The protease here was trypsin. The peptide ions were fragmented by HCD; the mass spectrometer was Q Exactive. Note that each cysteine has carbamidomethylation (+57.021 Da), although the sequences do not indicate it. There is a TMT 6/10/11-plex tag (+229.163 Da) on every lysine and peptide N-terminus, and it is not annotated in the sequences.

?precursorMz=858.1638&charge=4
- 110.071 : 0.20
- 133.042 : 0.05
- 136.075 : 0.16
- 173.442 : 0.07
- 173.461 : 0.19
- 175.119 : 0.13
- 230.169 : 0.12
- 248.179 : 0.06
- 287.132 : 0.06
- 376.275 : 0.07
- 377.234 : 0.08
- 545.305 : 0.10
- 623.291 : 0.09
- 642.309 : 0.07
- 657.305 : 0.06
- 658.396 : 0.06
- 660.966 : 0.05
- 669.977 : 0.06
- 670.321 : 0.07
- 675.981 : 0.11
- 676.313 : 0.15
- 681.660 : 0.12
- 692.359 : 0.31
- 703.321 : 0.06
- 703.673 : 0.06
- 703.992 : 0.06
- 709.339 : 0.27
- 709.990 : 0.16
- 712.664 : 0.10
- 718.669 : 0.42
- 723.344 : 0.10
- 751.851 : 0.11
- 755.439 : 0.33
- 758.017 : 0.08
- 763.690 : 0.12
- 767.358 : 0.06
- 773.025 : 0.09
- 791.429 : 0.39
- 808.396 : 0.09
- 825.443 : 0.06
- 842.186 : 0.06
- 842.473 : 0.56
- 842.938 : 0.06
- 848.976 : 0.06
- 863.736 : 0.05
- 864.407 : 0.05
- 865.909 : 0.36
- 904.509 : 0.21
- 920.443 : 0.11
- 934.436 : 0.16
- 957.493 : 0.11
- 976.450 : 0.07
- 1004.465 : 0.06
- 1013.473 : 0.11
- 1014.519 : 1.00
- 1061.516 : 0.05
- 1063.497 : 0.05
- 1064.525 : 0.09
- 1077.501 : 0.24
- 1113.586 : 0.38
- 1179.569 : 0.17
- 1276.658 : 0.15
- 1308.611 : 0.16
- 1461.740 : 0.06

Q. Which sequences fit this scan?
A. FWEVICDEHGIDHTGQYVGDSPLQLER (confident, 99%)

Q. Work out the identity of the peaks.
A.
175.119	y1
545.305	y4
658.396	y5
755.439	y6
842.473	y7
957.493	y8
1014.519	y9
1113.586	y10
1276.658	y11
1461.740	y13
1061.516	y19²⁺
377.234	b1
692.359	b3
791.429	b4
904.509	b5
1179.569	b7
1308.611	b8
723.344	b9²⁺
751.851	b10²⁺
808.396	b11²⁺
865.909	b12²⁺
934.436	b13²⁺
623.291	b13³⁺
1013.473	b15²⁺
675.981	b15³⁺
1077.501	b16²⁺
718.669	b16³⁺
773.025	b17³⁺
287.132	y2-NH3
825.443	y7-NH3
1004.465	b15-H2O²⁺
110.071	H immonium
133.042	C(cam) immonium
136.075	Y immonium
230.169	whole tag
676.313	b15³⁺ isotope

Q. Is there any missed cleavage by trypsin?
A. No missed sites.